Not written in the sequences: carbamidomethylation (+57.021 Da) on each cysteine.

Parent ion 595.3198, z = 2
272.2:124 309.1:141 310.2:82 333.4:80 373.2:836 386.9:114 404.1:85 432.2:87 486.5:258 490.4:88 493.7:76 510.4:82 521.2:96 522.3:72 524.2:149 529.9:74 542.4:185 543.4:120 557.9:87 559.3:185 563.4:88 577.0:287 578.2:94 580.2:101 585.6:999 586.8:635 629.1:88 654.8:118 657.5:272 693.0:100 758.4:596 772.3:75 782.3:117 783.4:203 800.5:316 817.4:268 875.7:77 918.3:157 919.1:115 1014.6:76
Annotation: 272.2 y2; 373.2 y3; 657.5 y6; 758.4 y7; 333.4 b3; 432.2 b4; 817.4 b8; 800.5 b8-NH3; 404.1 a4; 486.5 y4 or y9++
Proposed peptide: FANVTNGITPR (0.99)
Formula: C52H84N16O16; Calculated mass: 1188.6251 Da; Matched intensity: 37%; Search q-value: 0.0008; Protein's organism: Serendipita vermifera; Observed mass: 1188.625 Da

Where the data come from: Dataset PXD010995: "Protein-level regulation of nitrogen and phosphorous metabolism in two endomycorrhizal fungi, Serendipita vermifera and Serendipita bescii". Source organism: Serendipita vermifera MAFF 305830. The protease here was trypsin. Fragment m/z values are accurate only to about 0.5.